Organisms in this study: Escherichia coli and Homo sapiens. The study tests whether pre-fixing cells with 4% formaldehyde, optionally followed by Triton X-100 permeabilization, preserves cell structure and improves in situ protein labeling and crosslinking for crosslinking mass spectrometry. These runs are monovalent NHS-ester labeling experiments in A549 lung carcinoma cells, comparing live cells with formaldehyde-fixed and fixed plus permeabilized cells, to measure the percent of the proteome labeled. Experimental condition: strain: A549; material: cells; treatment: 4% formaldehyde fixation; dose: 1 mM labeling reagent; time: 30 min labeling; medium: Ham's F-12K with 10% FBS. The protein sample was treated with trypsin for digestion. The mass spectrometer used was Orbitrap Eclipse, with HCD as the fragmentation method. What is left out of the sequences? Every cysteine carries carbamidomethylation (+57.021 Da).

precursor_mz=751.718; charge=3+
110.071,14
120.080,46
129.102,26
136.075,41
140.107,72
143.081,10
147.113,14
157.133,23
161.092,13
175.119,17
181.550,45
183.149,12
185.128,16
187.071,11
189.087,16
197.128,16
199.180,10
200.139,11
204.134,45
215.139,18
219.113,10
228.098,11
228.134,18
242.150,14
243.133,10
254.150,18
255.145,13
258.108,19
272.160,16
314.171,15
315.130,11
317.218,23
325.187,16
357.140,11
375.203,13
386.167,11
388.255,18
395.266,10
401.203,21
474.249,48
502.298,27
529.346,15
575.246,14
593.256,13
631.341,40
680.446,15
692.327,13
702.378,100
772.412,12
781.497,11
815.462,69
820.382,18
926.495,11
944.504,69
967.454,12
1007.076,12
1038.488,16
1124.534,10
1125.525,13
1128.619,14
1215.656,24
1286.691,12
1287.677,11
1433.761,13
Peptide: STGEAFVQFASK[Propionyl]EIAENALGK
How sure: 0.90
Runners-up: none in contention
Chemical formula: C100H157N25O34; Theoretical neutral mass: 2252.1325 Da; Share of listed intensity explained: 71%; Observed mass: 2252.132 Da; Residues whose order the peaks leave open: S1-T2, G3-F6
Fragment matches: y(1) 147.113; y(2) 204.134; y(3) 317.218; y(4) 388.255; y(5) 502.298; y(6) 631.341; y(7) 702.378; y(8) 815.462; y(9) 944.504; y(10) 1128.619; y(11) 1215.656; y(12) 1286.691; y(13) 1433.761; b(2) 189.087; b(6) 593.256; b(7) 692.327; b(8) 820.382; b(9) 967.454; b(10) 1038.488; b(11) 1125.525; y(1)-H2O 129.102; y(9)-H2O 926.495; y(14)-H2O++ 772.412; b(3)-H2O 228.098; b(4)-H2O 357.140; b(6)-H2O 575.246; a(2) 161.092; internal-IA-CO 157.133; internal-IA 185.128; internal-GE 187.071; internal-VQ-CO 200.139; internal-EI-CO 215.139; internal-AF 219.113; internal-VQ 228.134; internal-ALG 242.150; internal-EI 243.133; internal-SK[Propionyl]-H2O 254.150; internal-GEA 258.108; internal-SK[Propionyl] 272.160; internal-K[Propionyl]E 314.171; internal-AEN 315.130; internal-FVQ 375.203; internal-AENA 386.167; internal-SK[Propionyl]E 401.203; imm(F) 120.080